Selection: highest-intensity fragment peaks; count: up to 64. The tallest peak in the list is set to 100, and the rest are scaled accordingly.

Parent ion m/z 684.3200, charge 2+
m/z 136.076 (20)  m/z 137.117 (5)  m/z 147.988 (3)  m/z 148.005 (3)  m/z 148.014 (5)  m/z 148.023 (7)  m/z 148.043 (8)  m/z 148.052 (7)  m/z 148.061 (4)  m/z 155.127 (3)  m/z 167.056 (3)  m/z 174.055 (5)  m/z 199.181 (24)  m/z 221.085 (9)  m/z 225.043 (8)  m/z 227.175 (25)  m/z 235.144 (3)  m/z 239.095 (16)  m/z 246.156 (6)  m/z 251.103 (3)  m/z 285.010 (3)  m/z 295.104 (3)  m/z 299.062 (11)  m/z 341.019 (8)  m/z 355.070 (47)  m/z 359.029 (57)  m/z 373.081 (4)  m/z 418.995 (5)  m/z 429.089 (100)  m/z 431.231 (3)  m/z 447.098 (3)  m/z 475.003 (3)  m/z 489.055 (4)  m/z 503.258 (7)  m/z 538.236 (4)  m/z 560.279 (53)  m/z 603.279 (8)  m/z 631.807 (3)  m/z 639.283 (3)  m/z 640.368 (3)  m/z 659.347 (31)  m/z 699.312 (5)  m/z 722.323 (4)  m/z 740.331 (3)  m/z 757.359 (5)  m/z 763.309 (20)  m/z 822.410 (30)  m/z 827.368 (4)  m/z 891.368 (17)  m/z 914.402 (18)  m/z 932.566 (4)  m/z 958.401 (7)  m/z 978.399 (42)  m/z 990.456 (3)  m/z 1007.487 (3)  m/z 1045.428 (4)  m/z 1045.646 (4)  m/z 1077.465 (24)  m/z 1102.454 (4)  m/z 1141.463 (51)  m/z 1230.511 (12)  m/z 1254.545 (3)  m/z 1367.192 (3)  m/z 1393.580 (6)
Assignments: 1141.463: y9 | 978.399: y8 | 227.175: b2 | 1077.465: y9-CH4SO | 199.181: a2 | 136.076: imm Y | 763.309: y6 | 914.402: y8-CH4SO | 891.368: y7 | 603.279: y5 | 699.312: y6-CH4SO | 827.368: y7-CH4SO | 1254.545: y10 | 431.231: y3
ID: ILYSQC(cam)GDVM(ox)R(+10) (99%)
Elemental formula: C50[13C]6H92N12[15N]4O19S2
Calculated mass: 1366.6249 Da
Mass error: +0.4 ppm
Intensity explained: 33%
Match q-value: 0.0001
Observed mass: 1366.625 Da
Stretches of unproven order: G7-D8, V9-R11

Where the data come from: The sample is from Homo sapiens. The sample: strain: Jurkat T cells with heavy-labelled Raji B cells; material: PD-1-OST affinity-purified complexes from cell lysate; extract: Strep-Tactin affinity purification. Protein digestion was performed with trypsin. MS/MS acquired on Orbitrap Fusion Lumos. Fragment m/z values are singly charged equivalents where a charge could be assigned, and as recorded otherwise.